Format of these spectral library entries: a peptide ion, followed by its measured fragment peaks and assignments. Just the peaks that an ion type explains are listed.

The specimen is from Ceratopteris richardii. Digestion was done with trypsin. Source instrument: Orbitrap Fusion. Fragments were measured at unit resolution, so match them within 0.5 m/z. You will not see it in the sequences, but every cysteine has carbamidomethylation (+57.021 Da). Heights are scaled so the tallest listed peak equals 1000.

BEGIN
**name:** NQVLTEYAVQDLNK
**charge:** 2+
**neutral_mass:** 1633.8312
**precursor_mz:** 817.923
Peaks
[261.1, 65](y2+) [342.2, 406](b3+)
[357.3, 68](y3-NH3+) [374.2, 74](y3+)
[455.2, 249](b4+) [489.3, 414](y4+)
[490.4, 71](y4+ isotope) [556.2, 71](b5+)
[617.3, 560](y5+) [618.2, 128](y5+ isotope)
[667.4, 204](b6-H2O+) [685.4, 143](b6+)
[716.4, 564](y6+) [717.3, 169](y6+ isotope)
[787.4, 647](y7+) [788.4, 191](y7+ isotope)
[809.0, 593](parent-H2O++) [830.5, 98](b7-H2O+)
[848.5, 196](b7+) [849.6, 69](b7+ isotope)
[901.5, 131](b8-H2O+) [902.4, 243](b8-NH3+)
[903.3, 74](b8-NH3+ isotope) [919.4, 290](b8+)
[920.3, 104](b8+ isotope) [950.5, 781](y8+)
[951.5, 264](y8+ isotope) [1001.5, 224](b9-NH3+)
[1018.6, 492](b9+) [1019.6, 206](b9+ isotope)
[1079.5, 475](y9+) [1080.5, 125](y9+ isotope)
[1146.6, 337](b10+) [1147.5, 103](b10+ isotope)
[1180.6, 1000](y10+) [1181.5, 391](y10+ isotope)
[1261.5, 95](b11+) [1275.7, 69](y11-H2O+)
[1276.7, 90](y11-NH3+) [1293.7, 996](y11+)
[1294.7, 317](y11+ isotope) [1374.7, 185](b12+ or y12-H2O+)
[1392.8, 583](y12+) [1393.8, 204](y12+ isotope)
[1488.8, 162](b13+) [1489.8, 86](b13+ isotope)
END
Confidence: 99%

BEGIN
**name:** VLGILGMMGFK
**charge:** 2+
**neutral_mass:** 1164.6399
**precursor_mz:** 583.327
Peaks
[185.2, 103](a2+) [213.2, 185](b2+)
[270.3, 142](b3+) [294.3, 77](y2+)
[334.2, 75](y3-NH3+) [351.2, 212](y3+)
[355.3, 243](a4+) [383.3, 353](b4+)
[465.3, 86](y4-NH3+) [477.2, 174](y9++)
[482.3, 112](y4+) [496.2, 517](b5+)
[533.8, 430](y10++) [553.3, 190](b6+)
[574.2, 337](parent-H2O++) [613.4, 159](y5+)
[666.3, 75](b7-H2O+) [670.4, 852](y6+)
[671.3, 120](y6+ isotope) [783.5, 929](y7+)
[784.4, 219](y7+ isotope) [815.6, 102](b8+)
[872.4, 64](b9+) [896.5, 109](y8+)
[953.5, 1000](y9+) [954.5, 560](y9+ isotope)
[1019.6, 177](b10+) [1020.4, 97](b10+ isotope)
END
Confidence: 99%

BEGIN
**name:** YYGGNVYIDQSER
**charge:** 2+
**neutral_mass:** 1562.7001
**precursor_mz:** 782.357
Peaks
[327.1, 80](b2+) [555.3, 98](b5+)
[634.3, 820](y5+) [747.3, 184](y6+)
[748.4, 110](y6+ isotope) [773.1, 1000](parent-H2O++)
[910.4, 646](y7+) [911.3, 263](y7+ isotope)
[1123.5, 180](y9+) [1180.5, 76](y10+)
[1237.6, 301](y11+) [1238.8, 106](y11+ isotope)
END
Confidence: 99%

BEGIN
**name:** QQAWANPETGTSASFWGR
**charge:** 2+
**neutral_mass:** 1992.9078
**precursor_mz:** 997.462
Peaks
[328.2, 76](b3+) [418.2, 168](y3+)
[557.4, 104](a5+) [565.3, 131](y4+)
[652.2, 72](y5+) [699.5, 162](b6+)
[810.5, 107](y7+) [834.3, 96](y15++)
[907.6, 115](b8-H2O+) [925.4, 95](b8+)
[968.5, 129](y9+) [988.6, 1000](parent-H2O++)
[1069.6, 242](y10+) [1070.5, 150](y10+ isotope)
[1184.8, 76](b11+) [1295.7, 823](y12+)
[1296.7, 559](y12+ isotope) [1409.7, 401](y13+)
[1410.8, 113](y13+ isotope) [1480.8, 317](y14+)
[1481.7, 106](y14+ isotope) [1666.7, 210](y15+)
[1737.8, 78](y16+) [1762.7, 105](b16+)
END
Confidence: 99%